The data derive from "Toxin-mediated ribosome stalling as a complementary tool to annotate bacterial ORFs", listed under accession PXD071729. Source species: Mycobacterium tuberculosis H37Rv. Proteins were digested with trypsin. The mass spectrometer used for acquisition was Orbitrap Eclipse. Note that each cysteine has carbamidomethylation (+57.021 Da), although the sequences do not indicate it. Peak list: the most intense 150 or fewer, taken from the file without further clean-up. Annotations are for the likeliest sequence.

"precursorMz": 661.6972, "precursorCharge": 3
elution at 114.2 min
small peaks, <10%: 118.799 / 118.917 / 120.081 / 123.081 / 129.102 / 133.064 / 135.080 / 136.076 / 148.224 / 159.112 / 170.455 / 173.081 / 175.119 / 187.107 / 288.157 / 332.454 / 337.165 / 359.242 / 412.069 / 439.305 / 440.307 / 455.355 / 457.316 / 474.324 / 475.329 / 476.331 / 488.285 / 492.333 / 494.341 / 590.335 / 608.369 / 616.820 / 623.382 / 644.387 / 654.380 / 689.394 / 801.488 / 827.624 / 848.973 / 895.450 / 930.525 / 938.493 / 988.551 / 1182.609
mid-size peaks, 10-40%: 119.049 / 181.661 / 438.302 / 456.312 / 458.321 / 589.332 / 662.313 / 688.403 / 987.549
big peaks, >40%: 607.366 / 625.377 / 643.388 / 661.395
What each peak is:
  175.119 y1
  359.242 y3
  488.285 y4
  589.332 y5
  688.403 y6
  801.488 y7
  930.525 y8
  987.549 y9
  187.107 b2
  288.157 b3
  654.380 b7
  1182.609 b13
  159.112 a2
  590.335 y5 iso1
  988.551 y9 iso1
Rank 1: SVTPLGVGEGVGEIVTEAIR
Certainty: very high
Mods: none
Elemental formula: C86H147N23O30
Precursor mass error: +0.7 ppm
Cleavages seen: 11 of 19
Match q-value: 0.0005
Protein: UPF0045 protein Rv1898 (Rv1898, P9WFQ1)
Species: Mycobacterium tuberculosis
Observed mass: 1982.070 Da
Termini: one end was not made by the enzyme
Order not shown by the fragments: S1-V2, P4-V7, G8-V11, A18-I19